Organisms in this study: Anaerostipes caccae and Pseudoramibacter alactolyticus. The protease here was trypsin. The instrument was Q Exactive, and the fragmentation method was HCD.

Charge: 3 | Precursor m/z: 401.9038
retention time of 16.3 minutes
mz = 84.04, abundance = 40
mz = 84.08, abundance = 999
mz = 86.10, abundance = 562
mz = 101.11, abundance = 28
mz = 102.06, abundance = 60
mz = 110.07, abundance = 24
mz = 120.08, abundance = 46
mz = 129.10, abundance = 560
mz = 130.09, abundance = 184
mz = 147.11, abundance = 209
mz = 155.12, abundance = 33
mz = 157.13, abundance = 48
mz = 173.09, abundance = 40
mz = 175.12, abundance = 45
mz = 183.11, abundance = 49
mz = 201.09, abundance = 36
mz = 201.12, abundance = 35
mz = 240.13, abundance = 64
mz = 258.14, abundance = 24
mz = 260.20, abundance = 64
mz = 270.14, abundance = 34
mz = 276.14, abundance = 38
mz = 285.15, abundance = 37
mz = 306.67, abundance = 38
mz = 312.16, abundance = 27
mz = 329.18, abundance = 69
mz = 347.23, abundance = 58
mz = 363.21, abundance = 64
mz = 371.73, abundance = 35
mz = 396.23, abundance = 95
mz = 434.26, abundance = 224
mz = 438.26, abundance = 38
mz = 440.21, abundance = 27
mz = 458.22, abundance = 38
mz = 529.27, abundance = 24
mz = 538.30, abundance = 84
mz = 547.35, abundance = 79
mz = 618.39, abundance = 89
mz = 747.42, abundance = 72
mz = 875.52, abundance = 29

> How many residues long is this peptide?
Residues: 11.

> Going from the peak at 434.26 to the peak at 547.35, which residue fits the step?
The gap is 113.09, which matches leucine or isoleucine (L/I), residue mass 113.08.

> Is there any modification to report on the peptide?
No reportable modification.

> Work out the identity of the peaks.
84.04 is imm E-18, 84.08 is imm K-17, 86.10 is imm L/I, 101.11 is a1, 102.06 is imm E, 129.10 is y1-18, 130.09 is y1-17, 147.11 is y1, 173.09 is int. AE-28, 183.11 is b2-17, 201.09 is int. AE, 201.12 is int. LS, 240.13 is int. EK-18, 258.14 is int. EK, 260.20 is y2, 285.15 is b5-17(2+), 312.16 is b3-17, 329.18 is b3, 347.23 is y3, 396.23 is precursor-17(3+), 434.26 is y4, 438.26 is y8(2+), 458.22 is int. AEKE, 538.30 is y10(2+), 547.35 is y5, 618.39 is y6, 747.42 is y7, 875.52 is y8

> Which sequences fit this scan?
KAEKEALSSLK 99%